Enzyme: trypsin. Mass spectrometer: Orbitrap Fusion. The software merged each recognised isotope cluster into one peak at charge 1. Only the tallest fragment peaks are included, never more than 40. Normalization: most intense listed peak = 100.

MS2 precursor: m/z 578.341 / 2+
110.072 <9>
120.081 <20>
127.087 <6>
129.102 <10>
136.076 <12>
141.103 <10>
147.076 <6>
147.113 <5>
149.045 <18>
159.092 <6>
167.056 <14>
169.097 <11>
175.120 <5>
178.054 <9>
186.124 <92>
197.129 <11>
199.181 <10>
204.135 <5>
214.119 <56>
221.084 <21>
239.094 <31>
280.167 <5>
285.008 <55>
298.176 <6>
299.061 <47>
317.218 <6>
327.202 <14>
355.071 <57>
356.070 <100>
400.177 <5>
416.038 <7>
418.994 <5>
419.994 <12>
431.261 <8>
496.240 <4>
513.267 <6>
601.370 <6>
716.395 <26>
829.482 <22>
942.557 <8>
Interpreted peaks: 147.113 [y1]; 204.135 [y2]; 317.218 [y3]; 431.261 [y4]; 601.370 [y6]; 716.395 [y7]; 829.482 [y8]; 942.557 [y9]; 214.119 [b2]; 327.202 [b3]; 129.102 [y1-H2O]; 186.124 [a2]
Interpretation: NVIIN[Deamidated]GINIGK (prob. 99%)
Theoretical neutral mass: 1154.6659 Da
Share of listed intensity explained: 34%
Cleavages seen: 8 of 10
Stretches of unproven order: N1-V2, G6-I7